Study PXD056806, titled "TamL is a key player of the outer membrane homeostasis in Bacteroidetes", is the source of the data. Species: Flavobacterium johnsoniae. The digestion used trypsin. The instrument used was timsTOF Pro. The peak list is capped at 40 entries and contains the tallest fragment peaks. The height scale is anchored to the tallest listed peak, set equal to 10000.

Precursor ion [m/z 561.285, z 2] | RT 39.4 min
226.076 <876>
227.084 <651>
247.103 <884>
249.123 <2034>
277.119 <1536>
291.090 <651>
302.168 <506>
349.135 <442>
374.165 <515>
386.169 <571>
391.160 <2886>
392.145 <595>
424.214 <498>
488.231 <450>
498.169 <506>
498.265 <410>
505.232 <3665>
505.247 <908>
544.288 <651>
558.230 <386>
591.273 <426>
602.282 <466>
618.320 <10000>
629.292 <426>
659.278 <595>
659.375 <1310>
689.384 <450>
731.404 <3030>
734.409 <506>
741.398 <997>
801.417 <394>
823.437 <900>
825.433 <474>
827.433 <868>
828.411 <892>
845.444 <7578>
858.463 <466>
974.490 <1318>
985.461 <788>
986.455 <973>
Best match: FENLINSER, very high, 99%
Modifications: none
Chemical formula: C48H76N14O17
Backbone bonds with an ion: 5 of 8
Explained peaks:
226.076 <876> "unknown"
227.084 <651> "unknown"
247.103 <884> "unknown"
249.123 <2034> "a2"
277.119 <1536> "b2"
291.090 <651> "unknown"
302.168 <506> "unknown"
349.135 <442> "unknown"
374.165 <515> "y3-NH3"
386.169 <571> "unknown"
391.160 <2886> "b3"
392.145 <595> "unknown"
424.214 <498> "unknown"
488.231 <450> "unknown"
498.169 <506> "unknown"
498.265 <410> "unknown"
505.232 <3665> "y4"
505.247 <908> "unknown"
544.288 <651> "unknown"
558.230 <386> "unknown"
591.273 <426> "unknown"
602.282 <466> "unknown"
618.320 <10000> "y5"
629.292 <426> "unknown"
659.278 <595> "unknown"
659.375 <1310> "unknown"
689.384 <450> "unknown"
731.404 <3030> "y6"
734.409 <506> "unknown"
741.398 <997> "unknown"
801.417 <394> "unknown"
823.437 <900> "unknown"
825.433 <474> "unknown"
827.433 <868> "y7-H2O"
828.411 <892> "y7-NH3"
845.444 <7578> "y7"
858.463 <466> "unknown"
974.490 <1318> "y8"
985.461 <788> "unknown"
986.455 <973> "unknown"